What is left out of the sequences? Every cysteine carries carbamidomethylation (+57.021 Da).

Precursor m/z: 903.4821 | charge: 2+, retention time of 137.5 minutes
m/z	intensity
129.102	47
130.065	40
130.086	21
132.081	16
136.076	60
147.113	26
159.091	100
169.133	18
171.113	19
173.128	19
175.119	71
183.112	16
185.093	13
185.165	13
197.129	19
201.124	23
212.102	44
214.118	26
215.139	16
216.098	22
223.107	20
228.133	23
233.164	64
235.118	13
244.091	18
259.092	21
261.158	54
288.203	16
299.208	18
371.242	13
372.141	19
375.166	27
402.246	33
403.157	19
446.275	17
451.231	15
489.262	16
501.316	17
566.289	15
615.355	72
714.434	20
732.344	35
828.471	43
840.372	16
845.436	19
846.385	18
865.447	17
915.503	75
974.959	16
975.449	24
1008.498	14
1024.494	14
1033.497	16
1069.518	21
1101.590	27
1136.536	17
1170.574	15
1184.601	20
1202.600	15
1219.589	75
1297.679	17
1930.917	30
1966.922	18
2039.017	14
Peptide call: IFVGGLPNYLNEDQVK (confidence 90%)
PTMs: none; Calculated mass: 1804.9359 Da; Error: +7.6 ppm; Order not fixed by the main ion series: I1-F2, V3-L6, P7-N8, N11-E12, D13-V15
Labelled peaks: y10 (1219.589), a2 (233.164), Imm-Y (136.076), b2 (261.158), y1-H2O (129.102), y6 (732.344), internal PNY (375.166), internal VGG (214.118), y1 (147.113), internal GGL (228.133), y1-NH3 (130.086), y7 (845.436), y4 (489.262), y8 (1008.498)

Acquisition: Sample: Schistosoma mansoni. Experimental condition: material: male posterior third (back end); time: adult, 45 days after mouse infection; sex: male. The protein sample was treated with trypsin for digestion.